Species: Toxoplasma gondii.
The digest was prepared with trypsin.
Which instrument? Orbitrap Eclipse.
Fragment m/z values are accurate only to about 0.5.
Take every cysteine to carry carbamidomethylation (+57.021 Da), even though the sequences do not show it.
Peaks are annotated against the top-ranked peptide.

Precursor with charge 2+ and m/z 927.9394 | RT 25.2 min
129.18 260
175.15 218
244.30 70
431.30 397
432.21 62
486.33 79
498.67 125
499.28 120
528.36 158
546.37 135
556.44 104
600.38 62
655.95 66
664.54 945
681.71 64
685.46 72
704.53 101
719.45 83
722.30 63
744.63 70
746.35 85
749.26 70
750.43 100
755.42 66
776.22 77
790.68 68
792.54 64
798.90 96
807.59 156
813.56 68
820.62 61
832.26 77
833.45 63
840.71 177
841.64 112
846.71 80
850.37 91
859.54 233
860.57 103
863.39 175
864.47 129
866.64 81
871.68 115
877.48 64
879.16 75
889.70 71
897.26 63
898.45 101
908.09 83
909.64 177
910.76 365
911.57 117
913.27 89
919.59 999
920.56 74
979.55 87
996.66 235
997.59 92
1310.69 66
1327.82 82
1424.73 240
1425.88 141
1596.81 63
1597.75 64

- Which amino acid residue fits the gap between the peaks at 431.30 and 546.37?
  The match is aspartate (D): gap 115.07, residue mass 115.03.

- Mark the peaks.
  y10++ 664.54 | y3+ 431.30 | b12+ 1424.73 | y7+ 996.66 | b8+ 859.54 | y1+ 175.15 | b5+ 528.36 | y13++ 807.59 | b12+ isotope 1425.88 | y4+ 546.37 | y14++ 871.68 | y8++ 556.44 | b8+ isotope 860.57 | y12++ 750.43 | y7+ isotope 997.59 | y7-NH3+ 979.55 | y10+ 1327.82 | y5-NH3+ 685.46 | y10-NH3+ 1310.69 | y13-NH3+ isotope 1597.75 | y13-NH3+ 1596.81 | y3+ isotope 432.21

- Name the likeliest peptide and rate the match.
  IKNGDSEDFFRDQQR [99%]